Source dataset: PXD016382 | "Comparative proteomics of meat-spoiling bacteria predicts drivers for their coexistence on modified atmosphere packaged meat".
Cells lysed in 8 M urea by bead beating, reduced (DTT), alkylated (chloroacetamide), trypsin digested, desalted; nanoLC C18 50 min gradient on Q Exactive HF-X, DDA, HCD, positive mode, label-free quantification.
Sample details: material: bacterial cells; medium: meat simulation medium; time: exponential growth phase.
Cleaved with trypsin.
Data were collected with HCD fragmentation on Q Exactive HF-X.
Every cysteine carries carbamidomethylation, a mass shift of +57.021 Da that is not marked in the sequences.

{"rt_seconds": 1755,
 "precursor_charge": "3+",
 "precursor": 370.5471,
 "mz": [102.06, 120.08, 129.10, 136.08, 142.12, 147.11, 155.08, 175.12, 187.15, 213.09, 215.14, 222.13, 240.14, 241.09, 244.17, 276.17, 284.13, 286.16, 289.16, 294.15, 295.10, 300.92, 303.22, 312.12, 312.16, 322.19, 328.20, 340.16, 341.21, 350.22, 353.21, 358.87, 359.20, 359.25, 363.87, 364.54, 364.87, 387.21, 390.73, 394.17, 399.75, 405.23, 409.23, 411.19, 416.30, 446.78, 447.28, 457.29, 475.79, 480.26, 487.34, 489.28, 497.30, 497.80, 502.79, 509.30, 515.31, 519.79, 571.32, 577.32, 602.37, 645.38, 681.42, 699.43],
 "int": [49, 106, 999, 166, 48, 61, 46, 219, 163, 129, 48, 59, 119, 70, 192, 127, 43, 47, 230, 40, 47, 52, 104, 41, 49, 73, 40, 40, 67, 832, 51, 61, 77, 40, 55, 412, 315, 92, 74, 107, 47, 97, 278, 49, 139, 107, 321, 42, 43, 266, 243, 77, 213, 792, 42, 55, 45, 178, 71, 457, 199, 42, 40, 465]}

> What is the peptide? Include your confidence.
EKFKPASFR
Estimated probability: 99%
Alternatives: nothing close

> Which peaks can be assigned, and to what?
102.06 a1; 120.08 immonium F; 175.12 y1; 240.14 b2-18; 289.16 y5^2+; 322.19 y2; 353.21 y6^2+; 364.54 p-18^3+; 364.87 p-17^3+; 387.21 b3-18; 409.23 y3; 480.26 y4; 515.31 b4-18; 577.32 y5

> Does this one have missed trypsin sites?
Cleavage did not occur after K2; the total is 1.

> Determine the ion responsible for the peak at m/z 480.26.
Peak at m/z 480.26, assigned y4: the last 4 residues (ASFR), charge 1+.